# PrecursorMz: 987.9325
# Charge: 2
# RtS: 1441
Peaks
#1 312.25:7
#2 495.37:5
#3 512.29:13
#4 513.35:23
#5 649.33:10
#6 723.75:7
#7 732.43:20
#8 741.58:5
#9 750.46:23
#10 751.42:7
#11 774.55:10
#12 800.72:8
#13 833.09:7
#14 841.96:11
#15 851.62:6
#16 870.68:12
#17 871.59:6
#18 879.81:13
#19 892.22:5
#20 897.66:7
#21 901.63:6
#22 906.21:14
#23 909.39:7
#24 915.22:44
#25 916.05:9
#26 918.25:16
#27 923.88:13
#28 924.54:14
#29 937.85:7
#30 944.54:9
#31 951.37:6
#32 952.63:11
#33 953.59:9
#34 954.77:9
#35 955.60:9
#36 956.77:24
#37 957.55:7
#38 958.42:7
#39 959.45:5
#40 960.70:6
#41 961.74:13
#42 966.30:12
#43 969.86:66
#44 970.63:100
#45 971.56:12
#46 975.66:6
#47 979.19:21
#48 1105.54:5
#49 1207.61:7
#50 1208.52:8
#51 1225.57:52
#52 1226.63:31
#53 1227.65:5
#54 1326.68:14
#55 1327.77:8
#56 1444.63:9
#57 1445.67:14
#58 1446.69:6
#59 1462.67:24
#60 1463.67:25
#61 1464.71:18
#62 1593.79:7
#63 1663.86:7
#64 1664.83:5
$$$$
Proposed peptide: C[Propionamide]HAEHTPEEEIDHTGAK
Match probability: 70%
Close rivals: none found
Measured neutral mass: 1973.850 Da
Assigned peaks: {"1225.57": "y11", "915.22": "b16^2", "1226.63": "y11 13C", "1463.67": "y13", "1462.67": "b12", "750.46": "b6", "513.35": "y5", "979.19": "parent-H2O^2", "732.43": "b6-H2O or y13^2", "1464.71": "y13 13C", "1445.67": "y13-H2O or b12-NH3", "1326.68": "y12", "512.29": "b4", "870.68": "y8 or b15-H2O^2", "649.33": "b5", "1444.63": "b12-H2O", "1327.77": "y12 13C", "1208.52": "y11-NH3", "958.42": "b8-H2O", "1663.86": "y15", "751.42": "b6 13C", "312.25": "b2", "1207.61": "y11-H2O", "1664.83": "y15 13C", "741.58": "y7", "1105.54": "b9", "495.37": "y5-H2O"}

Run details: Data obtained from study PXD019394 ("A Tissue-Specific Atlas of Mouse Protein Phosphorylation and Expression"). The sample analysed here came from Mus musculus. Sample details: run type: fraction series; material: brain; extract: whole proteome, in-gel tryptic digest; fraction: 5. Proteins were digested with trypsin. The peptide ions were fragmented by CID; the mass spectrometer was LTQ Orbitrap. MS2 resolution: low (0.5 m/z tolerance).